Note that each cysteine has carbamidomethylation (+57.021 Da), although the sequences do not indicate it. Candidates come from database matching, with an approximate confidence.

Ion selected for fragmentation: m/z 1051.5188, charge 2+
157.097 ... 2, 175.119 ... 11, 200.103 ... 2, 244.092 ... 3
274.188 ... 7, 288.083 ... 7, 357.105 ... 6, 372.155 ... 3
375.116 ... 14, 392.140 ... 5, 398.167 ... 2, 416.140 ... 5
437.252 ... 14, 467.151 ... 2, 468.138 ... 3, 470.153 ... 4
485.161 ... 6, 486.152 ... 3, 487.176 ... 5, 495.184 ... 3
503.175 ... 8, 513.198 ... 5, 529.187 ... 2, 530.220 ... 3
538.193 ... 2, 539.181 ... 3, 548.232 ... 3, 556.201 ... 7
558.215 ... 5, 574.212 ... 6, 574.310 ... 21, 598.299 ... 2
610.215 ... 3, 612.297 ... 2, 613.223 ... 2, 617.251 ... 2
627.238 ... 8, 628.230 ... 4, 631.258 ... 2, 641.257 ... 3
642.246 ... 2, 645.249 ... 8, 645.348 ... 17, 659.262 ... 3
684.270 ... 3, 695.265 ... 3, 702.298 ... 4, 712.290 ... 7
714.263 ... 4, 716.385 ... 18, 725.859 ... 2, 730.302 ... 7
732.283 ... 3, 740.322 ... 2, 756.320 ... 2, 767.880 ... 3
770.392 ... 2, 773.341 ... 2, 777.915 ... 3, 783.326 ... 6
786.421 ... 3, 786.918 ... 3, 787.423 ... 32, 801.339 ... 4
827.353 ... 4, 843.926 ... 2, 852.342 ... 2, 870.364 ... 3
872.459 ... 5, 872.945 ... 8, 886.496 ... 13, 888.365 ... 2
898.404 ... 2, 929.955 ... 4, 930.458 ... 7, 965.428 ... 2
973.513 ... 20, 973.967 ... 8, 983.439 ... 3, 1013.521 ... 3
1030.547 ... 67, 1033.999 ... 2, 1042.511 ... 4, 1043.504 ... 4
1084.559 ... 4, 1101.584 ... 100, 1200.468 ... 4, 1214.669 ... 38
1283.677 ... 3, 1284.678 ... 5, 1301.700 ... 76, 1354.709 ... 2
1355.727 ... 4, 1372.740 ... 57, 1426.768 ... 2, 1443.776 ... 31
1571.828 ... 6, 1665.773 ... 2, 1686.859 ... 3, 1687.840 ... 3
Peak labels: 157.10: b2, 175.12: y1, 200.10: QA internal, 244.09: DQ internal, 274.19: y2, 288.08: N[+0.9840]GD internal, 372.16: GDQA internal, 375.12: SN[+0.9840]GD internal, 398.17: b5-H2O, 416.14: N[+0.9840]GDQ internal, 437.25: y3, 513.20: b6-H2O, 574.31: y4, 641.26: b7-H2O, 645.35: y5, 659.26: b7, 712.29: b8-H2O, 716.39: y6, 730.30: b8, 770.39: y7-NH3, 773.34: a9, 777.92: y16-NH3 2+, 783.33: b9-H2O, 786.42: y16 2+, 786.92: y16 2+ M+1, 787.42: y7, 801.34: b9, 843.93: y17 2+, 870.36: b10-H2O, 886.50: y8, 888.37: b10, 929.96: y19 2+, 930.46: y19 2+ M+1, 983.44: b11-H2O, 1013.52: y10-NH3, 1030.55: y10, 1042.51: p-H2O 2+, 1084.56: y11-NH3, 1101.58: y11, 1214.67: y12, 1283.68: y13-H2O, 1284.68: y13-NH3, 1301.70: y13, 1372.74: y14, 1443.78: y15, 1571.83: y16, 1665.77: b19, 1686.86: y17
Candidate: GVSN[+0.9840]GDQAASIAGSVAAAHYVR
Reliability: probable, 95%
Calculated monoisotopic mass: 2101.0188 Da
Precursor error: +2.0 ppm
Backbone bonds with an ion: 18 of 21
Source protein: Fructose-bisphosphate aldolase (FUG_LOCUS55383, A0A2H3FZY5)
Species: Gibberella zeae
Stretches of unproven order: G1-V2, N4-G5, G13-S14

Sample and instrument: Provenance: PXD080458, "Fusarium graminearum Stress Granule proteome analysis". The specimen is from Fusarium graminearum. Sample conditions: extract: stress granule-enriched fraction. Digestion enzyme: trypsin. Note that the instrument was Q Exactive.